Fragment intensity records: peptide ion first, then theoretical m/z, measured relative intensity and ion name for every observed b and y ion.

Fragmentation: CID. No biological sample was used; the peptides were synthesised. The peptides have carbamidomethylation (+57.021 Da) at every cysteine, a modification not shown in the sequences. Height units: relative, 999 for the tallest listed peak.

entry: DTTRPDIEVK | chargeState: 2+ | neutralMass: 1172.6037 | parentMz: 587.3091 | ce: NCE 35
        mz       Int. annotation
================================
   246.181        340         y2
   375.224         20         y3
   428.748         20       y7++
   464.722         70       b8++
   474.231         70         b4
   479.272         30       y8++
   488.308        350         y4
   514.256         40       b9++
   529.796        350       y9++
   571.283         70         b5
   686.310        519         b6
   700.388        100         y6
   799.394        100         b7
   928.437        999         b8
  1027.505        320         b9

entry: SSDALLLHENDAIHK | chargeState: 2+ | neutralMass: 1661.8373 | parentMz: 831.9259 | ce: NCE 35
        mz       Int. annotation
================================
   284.172         80         y2
   290.098         20         b3
   361.135         20         b4
   397.256         40         y3
   419.227         10       b8++
   468.293        260         y4
   474.219        100         b5
   482.236         60       y8++
   483.748         10       b9++
   538.778         20       y9++
   540.770         20      b10++
   583.320         40         y5
   587.304        220         b6
   595.320        120      y10++
   598.283         20      b11++
   633.802         20      b12++
   651.862        140      y11++
   687.380        370      y12++
   690.344         10      b13++
   697.363        170         y6
   700.388        110         b7
   744.894        140      y13++
   758.873        659      b14++
   788.410         80      y14++
   826.405         20         y7
   837.446         30         b8
   963.464        999         y8
   966.489        170         b9
  1076.548        569         y9
  1080.532         50        b10
  1189.632        280        y10
  1195.559        420        b11
  1266.596        190        b12
  1302.716         30        y11
  1379.680        669        b13
  1516.739         50        b14

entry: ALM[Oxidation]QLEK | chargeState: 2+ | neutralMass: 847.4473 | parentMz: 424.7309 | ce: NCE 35
        mz       Int. annotation
================================
   147.113         70         y1
   185.128        180         b2
   276.155        110         y2
   332.164        150         b3
   389.239        190         y3
   460.222         20         b4
   517.298        160         y4
   573.307         80         b5
   664.333        999         y5
   702.349        150         b6
   777.417         20         y6

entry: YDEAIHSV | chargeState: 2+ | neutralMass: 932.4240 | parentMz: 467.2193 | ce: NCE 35
        mz       Int. annotation
================================
   205.118         60         y2
   279.098        689         b2
   342.177        410         y3
   365.164         20       b6++
   385.688         10       y7++
   408.140        280         b3
   408.680        260       b7++
   455.261        310         y4
   479.177        140         b4
   526.298        380         y5
   592.261        140         b5
   655.341        999         y6
   729.320         70         b6
   770.368        230         y7
   816.352         40         b7

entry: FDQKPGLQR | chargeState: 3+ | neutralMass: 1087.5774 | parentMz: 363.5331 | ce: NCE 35
        mz       Int. annotation
================================
   263.103        210         b2
   285.672         70       y5++
   303.178         30         y2
   337.169         10       b6++
   349.719        110       y6++
   413.748        539       y7++
   471.262        999       y8++
   473.283         30         y4
   570.336        150         y5

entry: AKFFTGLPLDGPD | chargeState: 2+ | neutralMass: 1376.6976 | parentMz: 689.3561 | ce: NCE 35
        mz       Int. annotation
================================
   231.098         30         y2
   288.119         50         y3
   403.146         30         y4
   494.276         60         b4
   516.230         10         y5
   574.311         20      b11++
   595.324        170         b5
   613.283        999         y6
   622.837         70      b12++
   652.345         60         b6
   653.838         20      y12++
   726.367         40         y7
   765.429        879         b7
   783.388        110         y8
   862.482         10         b8
   884.436        100         y9
   975.566         90         b9
  1031.504         20        y10
  1090.593        110        b10
  1147.615         50        b11
  1178.573         50        y11

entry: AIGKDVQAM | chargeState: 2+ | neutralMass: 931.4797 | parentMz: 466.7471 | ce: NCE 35
        mz       Int. annotation
================================
   150.058        180         y1
   185.128        240         b2
   221.095        310         y2
   242.150         10         b3
   349.154         80         y3
   356.703         70       b7++
   370.245         60         b4
   374.687         20       y7++
   392.222        400       b8++
   431.229         60       y8++
   448.222        100         y4
   485.272         30         b5
   563.249         20         y5
   584.340        130         b6
   691.344         20         y6
   712.399        559         b7
   748.366        999         y7
   783.436        490         b8

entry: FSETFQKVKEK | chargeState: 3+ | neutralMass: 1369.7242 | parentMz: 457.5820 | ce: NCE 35
        mz       Int. annotation
================================
   235.108         90         b2
   503.319         20         y4
   504.298        150       y8++
   548.295         10       b9++
   568.819        719       y9++
   612.266        999         b5

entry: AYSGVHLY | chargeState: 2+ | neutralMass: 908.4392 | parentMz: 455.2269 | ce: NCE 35
        mz       Int. annotation
================================
   182.081         71         y1
   235.108        357         b2
   322.140         71         b3
   419.708         24       y7++
   432.224         95         y3
   478.230         24         b5
   531.293         24         y4
   588.314        119         y5
   675.346        999         y6
   728.373         71         b7

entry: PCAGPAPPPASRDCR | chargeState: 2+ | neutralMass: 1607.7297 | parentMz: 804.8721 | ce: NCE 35
        mz       Int. annotation
================================
   258.091         10         b2
   329.128         10         b3
   335.150        509         y2
   386.149         20         b4
   450.177         30         y3
   483.202         10         b5
   528.256         50       y9++
   554.239        100         b6
   563.775         10      y10++
   580.287         20      b12++
   606.278         20         y4
   612.301         40      y11++
   637.801         20      b13++
   640.812         70      y12++
   651.292         20         b7
   676.330        110      y13++
   693.310         40         y5
   717.816         20      b14++
   748.345         50         b8
   756.346         80      y14++
   764.347         50         y6
   861.400         10         y7
   916.435         10        b10
  1055.505        100         y9
  1159.568         50        b12
  1223.595         10        y11
  1274.595        999        b13
  1434.625         30        b14

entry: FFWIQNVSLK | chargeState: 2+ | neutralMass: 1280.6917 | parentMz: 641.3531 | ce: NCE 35
        mz       Int. annotation
================================
   260.197         30         y2
   295.144        220         b2
   347.229        200         y3
   446.297         60         y4
   481.223        360         b3
   494.285        450       y8++
   560.340        240         y5
   567.819         90       y9++
   594.307        180         b4
   688.399        609         y6
   722.366         80         b5
   801.483        549         y7
   836.409         40         b6
   935.477        140         b7
   987.562        999         y8
  1022.509         30         b8
  1134.631         20         y9
  1135.594         40         b9

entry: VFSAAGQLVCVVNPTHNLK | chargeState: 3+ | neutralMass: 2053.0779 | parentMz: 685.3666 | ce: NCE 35
        mz       Int. annotation
================================
   247.144         50         b2
   334.176         10         b3
   476.250         20         b5
   591.308         20      y10++
   640.843         40      y11++
   697.385         20      y12++
   761.414         30      y13++
   789.925        290      y14++
   825.443        220      y15++
   860.962        100      y16++
   904.478        999      y17++
   978.012         60      y18++

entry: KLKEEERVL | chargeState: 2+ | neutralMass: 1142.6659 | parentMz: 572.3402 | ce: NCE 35
        mz       Int. annotation
================================
   242.186         40         b2
   258.661         10       y4++
   370.281         30         b3
   387.703         40       y6++
   451.751         60       y7++
   457.259         50       b7++
   499.324         40         b4
   506.793        999       b8++
   508.293         60       y8++
   516.314        240         y4
   628.366         20         b5
   645.357         20         y5
   774.399         40         y6
   902.494         50         y7
   913.510         10         b7
  1012.579         50         b8
  1015.578         70         y8